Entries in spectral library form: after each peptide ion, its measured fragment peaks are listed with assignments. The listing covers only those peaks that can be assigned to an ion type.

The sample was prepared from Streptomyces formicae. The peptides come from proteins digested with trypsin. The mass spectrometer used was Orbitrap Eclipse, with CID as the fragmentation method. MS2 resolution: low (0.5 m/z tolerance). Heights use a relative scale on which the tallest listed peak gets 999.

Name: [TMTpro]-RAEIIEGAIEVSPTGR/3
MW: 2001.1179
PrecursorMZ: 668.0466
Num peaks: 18
430.22 220 y4
508.77 208 b6^2
517.26 229 y5
518.22 104 y5 iso1
572.91 364 b8^2
616.26 305 y6
617.20 74 y6 iso1
629.40 292 b9^2
633.29 999 a3
693.99 233 b10^2
745.41 307 y7
746.45 165 y7 iso1
774.45 34 b4
858.48 142 y8
887.49 49 b5
986.59 177 y10
987.58 92 y10 iso1
1144.67 71 b8
Chance of being right: 0.99